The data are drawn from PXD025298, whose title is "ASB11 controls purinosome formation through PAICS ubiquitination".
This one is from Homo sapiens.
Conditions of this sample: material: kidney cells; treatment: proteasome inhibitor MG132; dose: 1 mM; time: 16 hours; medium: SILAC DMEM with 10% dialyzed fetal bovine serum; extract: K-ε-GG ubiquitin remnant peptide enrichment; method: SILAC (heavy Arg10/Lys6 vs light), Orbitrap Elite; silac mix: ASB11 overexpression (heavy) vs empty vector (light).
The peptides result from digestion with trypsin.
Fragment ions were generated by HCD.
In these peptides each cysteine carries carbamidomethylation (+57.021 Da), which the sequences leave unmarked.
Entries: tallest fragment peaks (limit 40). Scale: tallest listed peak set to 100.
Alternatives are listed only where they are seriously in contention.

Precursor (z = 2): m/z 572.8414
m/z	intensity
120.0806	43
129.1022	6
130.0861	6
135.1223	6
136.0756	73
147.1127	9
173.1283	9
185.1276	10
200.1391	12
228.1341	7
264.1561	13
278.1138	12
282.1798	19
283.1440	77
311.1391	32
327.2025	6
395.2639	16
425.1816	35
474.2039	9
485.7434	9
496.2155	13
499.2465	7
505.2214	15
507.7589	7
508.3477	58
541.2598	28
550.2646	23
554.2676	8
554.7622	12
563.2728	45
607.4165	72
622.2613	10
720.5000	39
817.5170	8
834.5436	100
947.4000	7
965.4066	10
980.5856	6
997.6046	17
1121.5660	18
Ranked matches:
- FYNLVLLPR[+10.0083] [99%]
Elemental formula: C50[13C]6H87N9[15N]4O12 | Calculated mass: 1143.6680 Da | Precursor error: +0.2 ppm | Explained intensity: 70% | Backbone bonds with an ion: 8 of 8 | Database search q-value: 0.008 | Source protein: Bystin (BYSL, Q13895) | Stretches of unproven order: none
Assigned peaks: [(185.13, "y1"), (282.18, "y2"), (395.26, "y3"), (508.35, "y4"), (607.42, "y5"), (720.50, "y6"), (834.54, "y7"), (997.60, "y8"), (311.14, "b2"), (425.18, "b3"), (817.52, "y7-NH3"), (980.59, "y8-NH3"), (283.14, "a2"), (200.14, "internal-NL-CO"), (228.13, "internal-NL"), (278.11, "internal-YN"), (327.20, "internal-NLV"), (120.08, "Imm-F"), (136.08, "Imm-Y")]